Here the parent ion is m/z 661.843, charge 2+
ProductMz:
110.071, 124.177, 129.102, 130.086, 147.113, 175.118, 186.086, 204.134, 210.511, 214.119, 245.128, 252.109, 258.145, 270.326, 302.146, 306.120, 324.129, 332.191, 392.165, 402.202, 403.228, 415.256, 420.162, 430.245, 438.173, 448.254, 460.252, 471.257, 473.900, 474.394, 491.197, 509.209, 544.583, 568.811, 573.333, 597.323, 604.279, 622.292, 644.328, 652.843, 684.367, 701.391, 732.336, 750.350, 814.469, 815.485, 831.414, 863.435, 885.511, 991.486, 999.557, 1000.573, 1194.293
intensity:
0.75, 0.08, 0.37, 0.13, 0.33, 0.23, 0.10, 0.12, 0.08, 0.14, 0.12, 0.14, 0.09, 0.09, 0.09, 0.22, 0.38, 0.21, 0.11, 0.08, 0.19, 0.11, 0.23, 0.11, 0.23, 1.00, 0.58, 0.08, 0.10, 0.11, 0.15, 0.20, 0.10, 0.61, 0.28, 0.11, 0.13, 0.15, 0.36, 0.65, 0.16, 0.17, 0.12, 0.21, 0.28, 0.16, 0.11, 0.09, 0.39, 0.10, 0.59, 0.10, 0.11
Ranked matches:
* EGHNALQIGAGQK - confident
PTMs: none
Theoretical neutral mass: 1321.6739 Da
Bonds covered: 11 of 12
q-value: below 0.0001
From protein: Large ribosomal subunit protein uL3m (AXG93_3348s1020, A0A176VR44)
Precursor neutral mass: 1321.671 Da
Stretches of unproven order: G11-Q12
Peaks accounted for:
Imm-H: 110.071
y1-H2O: 129.102
y1-NH3: 130.086
y1: 147.113
int. NA: 186.086
int. HN: 252.109
y2-NH3: 258.145
b3-H2O: 306.120
b3: 324.129
y3: 332.191
y4: 403.228
b4-H2O: 420.162
b4: 438.173
y5: 460.252
b5-H2O: 491.197
b5: 509.209
y11 2+: 568.811
y6: 573.333
y12 2+: 597.323
b6-H2O: 604.279
b6: 622.292
prec-H2O 2+: 652.843
y7-NH3: 684.367
y7: 701.391
b7-H2O: 732.336
b7: 750.350
y8: 814.469
b8: 863.435
y9: 885.511
b10: 991.486
y10: 999.557

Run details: Organism: Marchantia polymorpha. Sample details: run type: fraction series; material: thallus with rhizoids; pooled conditions: Tak-1, Tak-2, Mpfer-1, Mpmri-1; extract: strong cation exchange fractionation; fraction: SCX fraction 8. Enzymatic digestion was performed using trypsin. Which instrument and fragmentation? Q Exactive Plus and HCD.